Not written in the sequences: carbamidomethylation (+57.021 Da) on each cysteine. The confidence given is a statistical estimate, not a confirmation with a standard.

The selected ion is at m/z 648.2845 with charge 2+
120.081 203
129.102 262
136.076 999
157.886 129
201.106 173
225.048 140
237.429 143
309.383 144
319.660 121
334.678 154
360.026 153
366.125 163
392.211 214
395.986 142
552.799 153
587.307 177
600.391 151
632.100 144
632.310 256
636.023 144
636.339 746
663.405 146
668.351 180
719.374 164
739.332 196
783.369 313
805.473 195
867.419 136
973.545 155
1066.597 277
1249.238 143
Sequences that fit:
1. SDYFM[Oxidation]PFSTGK, 90%
PTMs: oxidation on M5
Monoisotopic mass: 1294.5540 Da
Backbone bonds with an ion: 4 of 10
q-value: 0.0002
Observed mass: 1294.554 Da
Order not shown by the fragments: S1-Y3, P6-F7, S8-K11
Assignments:
ion	m/z
y4	392.211
y6 +PF	636.339
y7 +M[Oxidation]	783.369
b3 +SDY	366.125
y1-H2O	129.102
y7-CH4SO	719.374
immonium F	120.081
immonium Y	136.076

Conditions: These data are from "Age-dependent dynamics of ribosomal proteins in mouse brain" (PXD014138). Organism: Mus musculus. The sample: strain: CD-1 IGS. Enzymatic digestion was performed using trypsin. Source instrument: Orbitrap Fusion.